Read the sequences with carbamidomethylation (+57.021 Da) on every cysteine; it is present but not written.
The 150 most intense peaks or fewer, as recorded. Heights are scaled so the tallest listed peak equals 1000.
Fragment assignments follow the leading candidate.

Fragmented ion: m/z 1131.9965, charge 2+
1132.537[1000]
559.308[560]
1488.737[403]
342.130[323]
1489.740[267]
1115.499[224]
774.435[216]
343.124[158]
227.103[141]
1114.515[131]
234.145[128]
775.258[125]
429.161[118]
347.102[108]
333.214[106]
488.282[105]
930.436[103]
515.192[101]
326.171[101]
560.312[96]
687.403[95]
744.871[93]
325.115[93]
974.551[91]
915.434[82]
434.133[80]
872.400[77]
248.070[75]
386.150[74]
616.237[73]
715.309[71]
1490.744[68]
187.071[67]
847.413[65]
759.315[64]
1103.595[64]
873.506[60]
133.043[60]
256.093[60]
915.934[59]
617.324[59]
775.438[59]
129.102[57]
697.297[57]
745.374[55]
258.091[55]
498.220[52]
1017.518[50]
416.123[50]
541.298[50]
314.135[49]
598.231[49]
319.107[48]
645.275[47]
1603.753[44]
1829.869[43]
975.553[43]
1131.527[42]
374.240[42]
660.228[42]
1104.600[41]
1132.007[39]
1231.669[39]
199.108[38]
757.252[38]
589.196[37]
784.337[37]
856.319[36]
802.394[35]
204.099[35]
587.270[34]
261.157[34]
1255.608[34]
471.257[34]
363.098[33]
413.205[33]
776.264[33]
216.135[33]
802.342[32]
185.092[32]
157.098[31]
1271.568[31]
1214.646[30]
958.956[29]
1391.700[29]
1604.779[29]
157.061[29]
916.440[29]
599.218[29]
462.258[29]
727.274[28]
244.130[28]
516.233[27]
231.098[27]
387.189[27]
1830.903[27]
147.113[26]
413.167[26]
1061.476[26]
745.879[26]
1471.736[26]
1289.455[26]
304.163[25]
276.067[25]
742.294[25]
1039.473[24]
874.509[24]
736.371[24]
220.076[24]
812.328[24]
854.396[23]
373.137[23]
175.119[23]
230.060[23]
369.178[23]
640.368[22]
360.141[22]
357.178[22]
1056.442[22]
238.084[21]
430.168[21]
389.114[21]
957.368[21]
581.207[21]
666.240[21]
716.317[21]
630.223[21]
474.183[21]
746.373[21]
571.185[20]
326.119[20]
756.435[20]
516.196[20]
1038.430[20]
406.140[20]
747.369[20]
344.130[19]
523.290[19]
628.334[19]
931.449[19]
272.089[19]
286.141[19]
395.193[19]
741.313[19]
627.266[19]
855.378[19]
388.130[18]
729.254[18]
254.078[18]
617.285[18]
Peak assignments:
147.113	y_1
234.145	y_2
333.214	y_3
462.258	y_4
559.308	y_5
687.403	y_6
774.435	y_7
873.506	y_8
974.551	y_9
1103.595	y_10
1391.700	y_12
1488.737	y_13
744.871	y_13 2+
1603.753	y_14
802.394	y_14 2+
1829.869	y_16
915.434	y_16 2+
958.956	y_17 2+
187.071	b_2
347.102	b_3
434.133	b_4
660.228	b_6
775.258	b_7
1289.455	b_11
129.102	y_1-H2O
216.135	y_2-H2O
541.298	y_5-H2O
756.435	y_7-H2O
416.123	b_4-H2O
757.252	b_7-H2O
319.107	a_3
406.140	a_4
157.098	int(SP-CO)
185.092	int(SP)
199.108	int(PE-CO)
220.076	int(CS-CO)
227.103	int(PE)
230.060	int(CS-H2O)
231.098	int(ET)
248.070	int(CS)
258.091	int(PC)
276.067	int(N[+0.9840]C)
314.135	int(SPE)
326.171	int(PEV)
342.130	int(PED)
363.098	int(N[+0.9840]CS)
386.150	int(PCQ)
413.205	int(PEVS)
429.161	int(SPED)
515.192	int(PCQE)
599.218	int(PEDPC)
616.237	int(PCQET)
715.309	int(PCQETV)
727.274	int(PEDPCQ)
133.043	imm(C(cam))
430.168	int(SPED) M+1
516.196	int(PCQE) M+1
560.312	y_5 M+1
716.317	int(PCQETV) M+1
745.374	y_13 2+ M+1
745.879	y_13 2+ M+2
775.438	y_7 M+1
776.264	b_7 M+1
874.509	y_8 M+1
915.934	y_16 2+ M+1
916.440	y_16 2+ M+2
975.553	y_9 M+1
1104.600	y_10 M+1
1489.740	y_13 M+1
1490.744	y_13 M+2
Candidate: AN[+0.9840]CSPEDPCQETVSKPEVSK
Confidence in the match: near certain, 99%
PTMs: deamidation on N2 | Chemical formula: C91H147N25O38S2 | Matched intensity: 57% | Organism: Homo sapiens | Precursor neutral mass: 2261.978 Da

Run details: Sample: Homo sapiens. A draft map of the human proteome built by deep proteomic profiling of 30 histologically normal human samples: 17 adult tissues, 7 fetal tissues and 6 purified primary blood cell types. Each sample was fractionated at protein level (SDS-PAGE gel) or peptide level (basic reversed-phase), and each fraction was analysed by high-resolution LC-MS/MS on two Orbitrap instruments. Recorded for this sample: clinical group: histologically normal; time: adult; material: frontal cortex; extract: basic reversed-phase peptide fractionation; method: basic reversed-phase fractionation, LTQ Orbitrap Elite; fraction: 10. The proteins underwent trypsin digestion. Tandem mass spectra were obtained by HCD.